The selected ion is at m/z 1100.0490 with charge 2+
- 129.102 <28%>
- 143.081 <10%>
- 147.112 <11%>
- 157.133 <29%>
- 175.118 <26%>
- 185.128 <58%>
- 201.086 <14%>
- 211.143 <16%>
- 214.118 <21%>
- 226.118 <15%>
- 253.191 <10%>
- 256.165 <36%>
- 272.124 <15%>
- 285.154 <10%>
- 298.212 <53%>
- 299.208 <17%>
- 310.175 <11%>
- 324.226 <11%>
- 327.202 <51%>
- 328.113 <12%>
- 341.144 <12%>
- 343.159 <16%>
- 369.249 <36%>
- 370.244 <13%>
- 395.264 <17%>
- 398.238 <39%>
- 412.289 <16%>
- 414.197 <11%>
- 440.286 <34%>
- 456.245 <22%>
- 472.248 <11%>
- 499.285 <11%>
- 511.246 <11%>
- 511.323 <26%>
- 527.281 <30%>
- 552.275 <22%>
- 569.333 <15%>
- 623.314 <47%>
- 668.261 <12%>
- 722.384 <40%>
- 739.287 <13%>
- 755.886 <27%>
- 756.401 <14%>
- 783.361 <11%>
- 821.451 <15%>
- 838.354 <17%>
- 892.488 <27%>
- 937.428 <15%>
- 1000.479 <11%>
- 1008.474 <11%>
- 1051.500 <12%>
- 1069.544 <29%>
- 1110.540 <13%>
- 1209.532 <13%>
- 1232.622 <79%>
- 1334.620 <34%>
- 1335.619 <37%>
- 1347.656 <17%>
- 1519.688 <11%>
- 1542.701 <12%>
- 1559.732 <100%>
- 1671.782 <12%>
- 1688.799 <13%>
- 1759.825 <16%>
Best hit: ALLAAAEPDDPQDAVVANQYK, 0.99
Molecular formula: C96H151N25O34
Precursor error: -0.9 ppm
Organism: Mus musculus
Measured neutral mass: 2198.083 Da
Residues the ladder does not order: A1-L2, P8-D9, P11-D13, N18-Q19
Labelled peaks:
y1 +K 147.112
y2 +Y 310.175
y4 +NQ 552.275
y5 +A 623.314
y6 +V 722.384
y7 +V 821.451
y8 +A 892.488
y11 +PQD 1232.622
y12 +D 1347.656
y14 +PD 1559.732
y16 +AE 1759.825
b2 +AL 185.128
b3 +L 298.212
b4 +A 369.249
b5 +A 440.286
b6 +A 511.323
y1-H2O 129.102
y14-NH3 1542.701
a2 157.133
a5 412.289
internal-AA 143.081
internal-AE 201.086
internal-AAA 214.118
internal-PQ 226.118
internal-LAA 256.165
internal-AAE 272.124
internal-VAN 285.154
internal-LAAA 327.202
internal-PDD 328.113
internal-DPQ 341.144
internal-AAAE 343.159
internal-QDAV 414.197

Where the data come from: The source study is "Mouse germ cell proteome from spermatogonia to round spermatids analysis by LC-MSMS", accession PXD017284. The sample was taken from Mus musculus. Sample conditions: material: male germ cells; time: round spermatids; fraction: fraction 1. Proteins were subjected to digestion with trypsin. Fragment spectra were generated by HCD and measured on Q Exactive HF.